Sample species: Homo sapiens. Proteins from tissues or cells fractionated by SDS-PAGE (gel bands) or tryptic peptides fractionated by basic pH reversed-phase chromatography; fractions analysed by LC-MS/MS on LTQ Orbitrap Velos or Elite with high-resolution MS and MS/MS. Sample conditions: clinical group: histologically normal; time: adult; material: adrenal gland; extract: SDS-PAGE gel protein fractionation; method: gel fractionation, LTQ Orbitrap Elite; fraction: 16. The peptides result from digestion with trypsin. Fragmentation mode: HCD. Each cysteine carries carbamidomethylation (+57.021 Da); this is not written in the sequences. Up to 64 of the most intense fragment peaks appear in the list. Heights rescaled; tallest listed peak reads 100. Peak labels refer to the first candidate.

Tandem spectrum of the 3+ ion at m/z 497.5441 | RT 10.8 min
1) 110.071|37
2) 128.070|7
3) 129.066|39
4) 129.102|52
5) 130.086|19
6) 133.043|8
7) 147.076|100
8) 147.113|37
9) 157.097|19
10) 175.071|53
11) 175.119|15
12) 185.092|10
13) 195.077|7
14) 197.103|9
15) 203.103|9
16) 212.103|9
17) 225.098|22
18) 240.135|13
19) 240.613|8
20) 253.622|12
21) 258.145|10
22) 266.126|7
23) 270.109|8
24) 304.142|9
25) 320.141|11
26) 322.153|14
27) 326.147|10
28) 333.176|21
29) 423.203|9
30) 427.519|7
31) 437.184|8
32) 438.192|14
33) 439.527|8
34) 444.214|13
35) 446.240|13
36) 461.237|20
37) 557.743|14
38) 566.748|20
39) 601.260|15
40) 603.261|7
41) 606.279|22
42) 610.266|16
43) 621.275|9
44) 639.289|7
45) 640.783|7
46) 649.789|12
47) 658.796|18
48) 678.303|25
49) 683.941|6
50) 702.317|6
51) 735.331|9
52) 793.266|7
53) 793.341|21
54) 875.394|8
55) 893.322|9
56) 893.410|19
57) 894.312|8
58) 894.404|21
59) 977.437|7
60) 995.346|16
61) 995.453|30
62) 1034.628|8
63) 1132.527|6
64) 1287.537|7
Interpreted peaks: 110.071: Imm-H, 129.102: y1-H2O, 130.086: y1-NH3, 133.043: Imm-C(cam), 147.076: a2, 147.113: y1, 175.071: b2, 258.145: y2-H2O, 304.142: int PSH-H2O, 322.153: int PSH, 326.147: int SHT, 333.176: y3, 439.527: y12+++, 444.214: y4-NH3, 461.237: y4, 557.743: y10-H2O++, 566.748: y10++, 601.260: y11-H2O++, 603.261: y5-H2O, 610.266: y11++, 621.275: y5
ID: SSPSHTTN[Deamidated]GCQGEK
Chance of being right: 99%
Modifications: deamidation on N8
Molecular formula: C57H91N19O26S
Intensity explained: 48%
From protein: Mitochondrial protein C2orf69 (C2orf69, Q8N8R5)
Species: Homo sapiens
Measured neutral mass: 1489.610 Da
Residues the ladder does not order: H5-G9, G12-E13